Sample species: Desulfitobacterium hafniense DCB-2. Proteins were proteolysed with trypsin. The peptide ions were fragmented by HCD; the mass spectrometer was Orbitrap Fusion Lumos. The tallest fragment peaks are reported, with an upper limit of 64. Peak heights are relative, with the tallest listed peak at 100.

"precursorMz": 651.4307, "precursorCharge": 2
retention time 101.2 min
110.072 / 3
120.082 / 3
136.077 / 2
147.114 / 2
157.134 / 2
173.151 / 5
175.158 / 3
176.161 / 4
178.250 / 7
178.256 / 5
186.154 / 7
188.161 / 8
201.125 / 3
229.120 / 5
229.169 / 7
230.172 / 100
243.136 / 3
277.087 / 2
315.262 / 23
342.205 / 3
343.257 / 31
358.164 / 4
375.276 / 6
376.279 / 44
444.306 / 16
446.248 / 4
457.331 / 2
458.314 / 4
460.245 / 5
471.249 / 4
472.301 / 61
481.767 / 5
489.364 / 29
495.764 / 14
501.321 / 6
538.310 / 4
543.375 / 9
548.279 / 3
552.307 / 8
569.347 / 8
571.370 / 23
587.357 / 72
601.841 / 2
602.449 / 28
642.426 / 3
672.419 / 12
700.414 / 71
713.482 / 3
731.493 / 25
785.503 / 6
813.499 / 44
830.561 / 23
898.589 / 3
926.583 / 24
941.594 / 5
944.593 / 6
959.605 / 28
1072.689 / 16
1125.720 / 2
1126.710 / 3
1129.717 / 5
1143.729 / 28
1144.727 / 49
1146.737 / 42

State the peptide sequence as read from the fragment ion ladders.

The neutral mass is 1300.847 Da for the 2+ precursor at m/z 651.4307.

y ladder as read from the C-terminus, with water plus a proton (19.018) as the base:
y1 376.279: +357.261 = K(+229.16)
y2 489.364: +113.085 = L/I
y3 602.449: +113.085 = L/I
y4 731.493: +129.044 = E
y5 830.561: +99.068 = V
y6 959.605: +129.044 = E
What remains between the final y ion and the whole peptide (MH+)? 342.25 = L/I with the terminal +229.16

b ions: N-terminus first, starting mass one proton (1.007):
b1 343.257: +342.250 = L/I with the terminal +229.16
b2 472.301: +129.044 = E
b3 571.370: +99.069 = V
b4 700.414: +129.044 = E
b5 813.499: +113.085 = L/I
b6 926.583: +113.084 = L/I
From the last b ion up to MH+ less water: 357.26 = K(+229.16)

Peptide: (tmt)-LEVELLK(tmt) | calculated mass: 1300.837 Da. The mass differences alone cannot distinguish L from I.

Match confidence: 99%
Peak assignments: 230.172 [cleaved tag] | 700.414 [b4] | 472.301 [b2] | 376.279 [y1] | 813.499 [b5] | 343.257 [b1] | 489.364 [y2] | 602.449 [y3] | 959.605 [y6] | 731.493 [y4] | 926.583 [b6] | 571.370 [b3] | 315.262 [a1] | 830.561 [y5] | 444.306 [a2] | 672.419 [a4] | 543.375 [a3] | 785.503 [a5] | 229.120 [internal EV] | 941.594 [y6-18] | 358.164 [internal EVE] | 471.249 [internal EVEL] | 898.589 [a6] | 642.426 [p-18(2+)] | 201.125 [internal EV-28] | 713.482 [y4-18] | 342.205 [internal VEL] | 243.136 [internal EL]